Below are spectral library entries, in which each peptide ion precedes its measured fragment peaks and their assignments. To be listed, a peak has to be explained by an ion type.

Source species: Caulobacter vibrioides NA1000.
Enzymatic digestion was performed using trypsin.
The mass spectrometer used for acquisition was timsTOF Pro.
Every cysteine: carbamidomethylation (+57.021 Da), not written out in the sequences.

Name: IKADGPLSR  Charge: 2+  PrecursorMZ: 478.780
428.249	7	b4
472.285	4	y4
529.311	53	y5
644.331	29	y6
695.415	4	b7
697.365	6	y7-H2O
715.374	100	y7
826.436	13	y8-NH3
843.467	49	y8
Conf.: 0.99

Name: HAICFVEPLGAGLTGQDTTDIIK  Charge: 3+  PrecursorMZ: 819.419
268.163	5	PLG internal
339.201	5	PLGA internal
396.223	5	PLGAG internal
429.204	12	b7 2+
477.726	15	b8 2+
482.218	5	b4
488.305	8	y4
509.308	5	PLGAGL internal
546.278	6	y10 2+
546.780	7	y10 2+ M+1
589.357	8	y5
629.284	10	b5
631.334	3	y12 2+
683.353	15	b13 2+
690.400	9	y6
695.369	9	y14 2+
728.354	32	b6
805.430	16	y7
857.398	100	b7
864.957	8	y17 2+
933.488	14	y8
954.450	12	b8
990.510	61	y9
1049.528	15	b9-H2O
1067.538	35	b9
1091.557	54	y10
1124.553	46	b10
1195.587	35	b11
1204.640	9	y11
1252.613	74	b12
1261.661	11	y12
1332.706	12	y13
1466.746	22	b14
1581.836	5	y16-H2O
1599.862	40	y16
1651.823	5	b16
2197.073	7	b21
Conf.: 0.99